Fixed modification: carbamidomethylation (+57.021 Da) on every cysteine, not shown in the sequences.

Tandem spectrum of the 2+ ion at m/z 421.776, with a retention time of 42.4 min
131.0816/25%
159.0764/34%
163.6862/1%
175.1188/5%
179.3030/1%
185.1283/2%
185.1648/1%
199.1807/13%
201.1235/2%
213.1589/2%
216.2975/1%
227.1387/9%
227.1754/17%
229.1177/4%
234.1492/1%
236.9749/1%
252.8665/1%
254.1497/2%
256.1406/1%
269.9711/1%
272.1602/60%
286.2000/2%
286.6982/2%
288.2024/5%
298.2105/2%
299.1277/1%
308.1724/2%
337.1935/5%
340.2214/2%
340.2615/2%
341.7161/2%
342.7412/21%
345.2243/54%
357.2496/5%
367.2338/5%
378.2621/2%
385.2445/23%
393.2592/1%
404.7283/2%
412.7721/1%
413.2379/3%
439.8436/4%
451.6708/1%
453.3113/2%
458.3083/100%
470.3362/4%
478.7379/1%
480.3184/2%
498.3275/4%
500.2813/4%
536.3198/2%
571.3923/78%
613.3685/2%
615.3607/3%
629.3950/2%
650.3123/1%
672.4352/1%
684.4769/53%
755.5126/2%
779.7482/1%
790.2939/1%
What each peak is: y1 (175.1188), y2 (288.2024), y3 (345.2243), y4 (458.3083), y5 (571.3923), y5^2 (286.2000), y6 (684.4769), y6^2 (342.7412), y7 (755.5126), y7^2 (378.2621), b2 (159.0764), b3 (272.1602), b4 (385.2445), b5 (498.3275), b3-H2O (254.1497), b4-H2O (367.2338), b5-H2O (480.3184), a2 (131.0816), a4 (357.2496), a5 (470.3362), p-H2O^2 (412.7721), int AL (185.1283), int LL-CO (199.1807), int LL (227.1754), int ALL (298.2105), int LLL (340.2615)
First choice: SALLLGIR - 99%
PTMs: none
Theoretical neutral mass: 841.5385 Da
Intensity explained: 87%
Bond coverage: 7 of 7
Precursor neutral mass: 841.537 Da

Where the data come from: Sample conditions: run type: standard. Method used for fragmentation: HCD. Source: synthetic peptides.